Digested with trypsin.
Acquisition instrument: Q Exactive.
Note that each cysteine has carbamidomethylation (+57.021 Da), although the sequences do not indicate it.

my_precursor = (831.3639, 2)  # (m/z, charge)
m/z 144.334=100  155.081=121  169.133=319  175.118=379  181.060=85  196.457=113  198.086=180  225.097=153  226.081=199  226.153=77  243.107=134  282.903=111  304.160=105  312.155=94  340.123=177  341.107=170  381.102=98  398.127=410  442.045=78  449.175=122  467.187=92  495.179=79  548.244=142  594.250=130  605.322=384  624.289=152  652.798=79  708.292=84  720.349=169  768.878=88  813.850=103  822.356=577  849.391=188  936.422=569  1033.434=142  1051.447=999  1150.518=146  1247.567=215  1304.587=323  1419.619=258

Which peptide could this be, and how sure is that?
* QNDGPVDSEDSTLER, probability 99%

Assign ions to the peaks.
175.118 -> y1; 304.160 -> y2; 605.322 -> y5; 720.349 -> y6; 849.391 -> y7; 936.422 -> y8; 1051.447 -> y9; 1150.518 -> y10; 1247.567 -> y11; 624.289 -> y11^2; 1304.587 -> y12; 652.798 -> y12^2; 1419.619 -> y13; 243.107 -> b2; 1033.434 -> y9-H2O; 225.097 -> b2-H2O; 226.081 -> b2-NH3; 340.123 -> b3-H2O; 341.107 -> b3-NH3; 398.127 -> b4-NH3; 495.179 -> b5-NH3; 594.250 -> b6-NH3; 708.292 -> b7-H2O; 822.356 -> p-H2O^2; 155.081 -> internal GP; 312.155 -> internal PVD

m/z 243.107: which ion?
That's b2 at m/z 243.107, in other words the first 2 residues (QN), charge 1+.

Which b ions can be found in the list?
b2.

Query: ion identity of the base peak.
The peak at m/z 1051.447 is y9: the last 9 residues (DSEDSTLER), charge 1+.

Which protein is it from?
Early endosome antigen 1 (EEA1, A0A671X967), residues 112 to 126.